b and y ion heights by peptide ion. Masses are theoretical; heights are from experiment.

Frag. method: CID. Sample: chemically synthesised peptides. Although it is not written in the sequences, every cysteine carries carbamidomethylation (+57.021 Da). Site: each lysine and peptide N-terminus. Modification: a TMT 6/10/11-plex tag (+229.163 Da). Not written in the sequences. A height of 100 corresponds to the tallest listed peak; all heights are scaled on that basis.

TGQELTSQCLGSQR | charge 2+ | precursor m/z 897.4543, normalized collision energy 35
m=645.341;h=100 <b4>
m=1149.568;h=88 <y10>
m=1036.484;h=77 <y9>
m=758.425;h=66 <b5>
m=935.436;h=59 <y8>
m=859.472;h=52 <b6>
m=1463.691;h=50 <y13>
m=516.298;h=37 <b3>
m=720.346;h=35 <y6>
m=848.404;h=35 <y7>
m=1347.678;h=34 <b10>
m=1074.563;h=33 <b8>
m=1278.611;h=33 <y11>
m=1234.594;h=27 <b9>
m=1619.790;h=22 <b13>
m=447.231;h=21 <y4>
m=946.504;h=19 <b7>
m=560.315;h=16 <y5>
m=1404.699;h=16 <b11>
m=331.218;h=15 <b1>
m=388.239;h=12 <b2>
m=1406.669;h=10 <y12>
m=1491.731;h=10 <b12>
m=303.178;h=7 <y2>
m=390.210;h=4 <y3>
m=703.838;h=2 <y12++>

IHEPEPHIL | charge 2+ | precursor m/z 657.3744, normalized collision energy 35
m=535.285;h=100 <b7++>
m=591.827;h=52 <b8++>
m=835.451;h=42 <b5>
m=609.356;h=25 <b3>
m=479.298;h=23 <y4>
m=705.393;h=12 <y6>
m=480.313;h=7 <b2>
m=706.409;h=4 <b4>
m=486.251;h=3 <y8++>
m=834.436;h=3 <y7>
m=343.254;h=2 <b1>
m=382.245;h=2 <y3>
m=466.756;h=2 <b6++>
m=608.340;h=2 <y5>
m=932.504;h=2 <b6>
m=971.495;h=2 <y8>

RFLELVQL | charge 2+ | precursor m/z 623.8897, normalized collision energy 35
m=558.342;h=100 <b7++>
m=494.313;h=32 <b6++>
m=987.619;h=10 <b6>
m=888.550;h=8 <b5>
m=388.237;h=5 <b4++>
m=444.779;h=5 <b5++>
m=775.466;h=5 <b4>
m=260.160;h=3 <y2>
m=601.356;h=3 <y5>
m=386.271;h=2 <b1>
m=646.424;h=2 <b3>
m=533.340;h=1 <b2>
m=861.508;h=1 <y7>

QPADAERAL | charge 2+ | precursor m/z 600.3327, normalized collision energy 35
m=559.320;h=100 <y5>
m=641.346;h=99 <b4>
m=842.437;h=96 <y8>
m=358.229;h=57 <b1>
m=499.267;h=43 <b7++>
m=359.240;h=22 <y3>
m=841.425;h=17 <b6>
m=526.319;h=14 <b3>
m=712.383;h=9 <b5>
m=534.785;h=6 <b8++>
m=674.347;h=3 <y6>
m=455.282;h=2 <b2>
m=745.384;h=2 <y7>
m=488.283;h=1 <y4>

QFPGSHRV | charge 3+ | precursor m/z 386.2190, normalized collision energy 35
m=505.297;h=100 <b2>
m=326.680;h=78 <y6++>
m=555.300;h=51 <y5>
m=358.229;h=48 <b1>
m=498.278;h=26 <y4>
m=411.246;h=21 <y3>
m=652.353;h=18 <y6>
m=120.081;h=15 <immonium F>
m=249.643;h=9 <y4++>
m=659.371;h=9 <b4>
m=206.127;h=7 <y3++>
m=274.187;h=6 <y2>
m=520.285;h=4 <b7++>
m=400.214;h=3 <y7++>
m=442.235;h=3 <b6++>
m=746.403;h=2 <b5>
m=278.154;h=1 <y5++>

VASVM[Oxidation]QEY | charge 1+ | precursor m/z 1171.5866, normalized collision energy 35
m=990.513;h=100 <b7>
m=586.376;h=54 <b4>
m=861.470;h=28 <b6>
m=487.308;h=27 <b3>
m=733.412;h=22 <b5>
m=400.276;h=16 <b2>
m=843.355;h=7 <y7>
m=329.239;h=3 <b1>
m=586.218;h=3 <y4>
m=772.318;h=2 <y6>
m=685.286;h=1 <y5>

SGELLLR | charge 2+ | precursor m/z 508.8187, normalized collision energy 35
m=729.434;h=100 <b5>
m=842.518;h=58 <b6>
m=616.350;h=49 <b4>
m=514.371;h=36 <y4>
m=503.266;h=35 <b3>
m=175.119;h=33 <y1>
m=700.435;h=13 <y6>
m=317.202;h=7 <b1>
m=288.203;h=4 <y2>
m=374.224;h=3 <b2>
m=401.287;h=3 <y3>
m=643.414;h=2 <y5>

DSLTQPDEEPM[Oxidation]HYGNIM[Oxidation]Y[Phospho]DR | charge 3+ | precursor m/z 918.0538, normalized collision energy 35
m=1244.584;h=100 <b9>
m=986.499;h=78 <b7>
m=774.419;h=76 <b5>
m=754.789;h=47 <y11++>
m=964.359;h=42 <y7>
m=1115.542;h=40 <b8>
m=1127.423;h=33 <y8>
m=813.369;h=25 <b12++>
m=989.871;h=23 <y15++>
m=632.744;h=22 <y9++>
m=1289.521;h=22 <b19++>
m=1036.975;h=19 <b16++>
m=883.831;h=18 <y13++>
m=894.901;h=15 <b13++>
m=545.313;h=13 <b3>
m=646.361;h=13 <b4>
m=706.262;h=13 <y10++>
m=980.433;h=13 <b15++>
m=680.211;h=12 <y4>
m=1264.482;h=10 <y9>
m=533.176;h=9 <y3>
m=793.295;h=9 <y5>
m=1110.493;h=9 <b17++>
m=345.197;h=8 <b1>
m=1488.673;h=8 <b11>
m=907.338;h=7 <y6>
m=1204.482;h=7 <y19++>
m=871.472;h=6 <b6>
m=941.345;h=6 <y14++>
m=1508.570;h=6 <y11>
m=432.229;h=5 <b2>
m=819.310;h=3 <y12++>
m=1104.424;h=3 <y17++>
m=1232.008;h=3 <b18++>
m=564.215;h=2 <y8++>
m=923.412;h=2 <b14++>
m=1160.966;h=2 <y18++>
m=1411.517;h=2 <y10>
m=290.146;h=1 <y2>
m=1053.900;h=1 <y16++>
m=1341.637;h=1 <b10>

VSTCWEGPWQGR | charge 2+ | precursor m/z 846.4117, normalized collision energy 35
m=700.353;h=100 <y6>
m=992.471;h=87 <b6>
m=1363.585;h=46 <y11>
m=1049.492;h=20 <b7>
m=329.239;h=17 <b1>
m=677.349;h=17 <b4>
m=829.395;h=17 <y7>
m=863.428;h=17 <b5>
m=643.331;h=13 <y5>
m=1175.505;h=12 <y9>
m=1276.553;h=12 <y10>
m=1015.474;h=10 <y8>
m=416.271;h=9 <b2>
m=1517.704;h=7 <b11>
m=517.318;h=6 <b3>
m=1332.624;h=6 <b9>
m=1460.683;h=5 <b10>
m=360.199;h=4 <y3>
m=682.296;h=4 <y11++>
m=546.278;h=2 <y4>
m=638.780;h=1 <y10++>

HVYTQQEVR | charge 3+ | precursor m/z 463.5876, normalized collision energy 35
m=531.289;h=100 <y4>
m=558.288;h=100 <b7++>
m=274.187;h=67 <y2>
m=315.184;h=67 <b3++>
m=367.229;h=67 <b1>
m=429.737;h=67 <b5++>
m=659.347;h=67 <y5>
m=760.395;h=67 <y6>
m=365.708;h=50 <b4++>
m=380.701;h=50 <y6++>
m=493.766;h=50 <b6++>
m=629.361;h=50 <b3>
m=175.119;h=33 <y1>
m=403.230;h=33 <y3>
m=607.822;h=33 <b8++>

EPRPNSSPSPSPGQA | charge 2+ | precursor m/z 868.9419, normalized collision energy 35
m=824.418;h=100 <b14++>
m=1378.671;h=56 <y14>
m=372.188;h=41 <y4>
m=683.352;h=41 <b11++>
m=359.213;h=34 <b1>
m=1181.611;h=34 <b9>
m=1365.696;h=32 <b11>
m=760.389;h=26 <b13++>
m=556.273;h=21 <y6>
m=997.526;h=21 <b7>
m=823.462;h=20 <b5>
m=740.357;h=19 <y8>
m=591.309;h=10 <b9++>
m=731.878;h=9 <b12++>
m=612.367;h=8 <b3>
m=689.839;h=8 <y14++>
m=1125.517;h=8 <y12>
m=827.389;h=5 <y9>
m=910.494;h=4 <b6>
m=459.220;h=3 <y5>
m=639.836;h=3 <b10++>
m=709.419;h=3 <b4>
m=643.305;h=2 <y7>
m=1519.770;h=2 <b13>
m=456.266;h=1 <b2>
m=499.267;h=1 <b7++>
m=1094.579;h=1 <b8>

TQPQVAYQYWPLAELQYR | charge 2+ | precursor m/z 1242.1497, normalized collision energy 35
m=989.541;h=100 <y8>
m=1175.621;h=44 <y9>
m=1494.758;h=37 <b10>
m=1338.684;h=36 <y10>
m=1308.679;h=34 <b9>
m=1466.743;h=34 <y11>
m=1700.843;h=34 <y13>
m=1145.615;h=33 <b8>
m=854.493;h=31 <b6>
m=1629.806;h=31 <y12>
m=783.456;h=30 <b5>
m=459.276;h=22 <b2>
m=684.388;h=21 <b4>
m=1017.557;h=20 <b7>
m=579.325;h=13 <y4>
m=1799.911;h=11 <y14>
m=779.405;h=10 <y6>
m=708.367;h=9 <y5>
m=1013.015;h=6 <y16++>
m=1704.895;h=6 <b12>
m=1904.974;h=6 <b14>
m=892.489;h=5 <y7>
m=1775.932;h=4 <b13>
m=556.329;h=3 <b3>
m=815.407;h=3 <y12++>
m=466.241;h=2 <y3>
m=1077.044;h=2 <y17++>
m=1927.970;h=2 <y15>
m=733.875;h=1 <y11++>
m=1591.811;h=1 <b11>

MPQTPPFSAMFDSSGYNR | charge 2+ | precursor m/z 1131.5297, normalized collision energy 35
m=683.311;h=100 <y6>
m=1575.690;h=95 <y14>
m=788.348;h=71 <y14++>
m=687.370;h=57 <b4>
m=1901.849;h=48 <y17>
m=1579.749;h=43 <b12>
m=361.211;h=38 <b1>
m=951.428;h=38 <y17++>
m=586.322;h=24 <b3>
m=1076.447;h=24 <y9>
m=1234.516;h=19 <y11>
m=798.338;h=14 <y7>
m=945.406;h=14 <y8>
m=1028.544;h=14 <b7>
m=1147.484;h=14 <y10>
m=1478.637;h=14 <y13>
m=1676.737;h=14 <y15>
m=1115.576;h=10 <b8>
m=1186.613;h=10 <b9>
m=1317.653;h=10 <b10>
m=1381.584;h=10 <y12>
m=596.279;h=5 <y5>
m=617.761;h=5 <y11++>
m=739.822;h=5 <y13++>
m=902.902;h=5 <y16++>
m=1464.722;h=5 <b11>

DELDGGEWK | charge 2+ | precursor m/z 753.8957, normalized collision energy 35
m=702.351;h=100 <b4>
m=805.441;h=90 <y5>
m=562.355;h=31 <y2>
m=474.240;h=21 <b2>
m=945.436;h=19 <b7>
m=920.468;h=15 <y6>
m=345.197;h=14 <b1>
m=1033.552;h=14 <y7>
m=376.276;h=12 <y1>
m=1162.594;h=10 <y8>
m=587.324;h=9 <b3>
m=816.394;h=5 <b6>
m=691.398;h=4 <y3>
m=1131.516;h=4 <b8>
m=759.372;h=2 <b5>
m=460.737;h=1 <y6++>
m=517.279;h=1 <y7++>
m=748.419;h=1 <y4>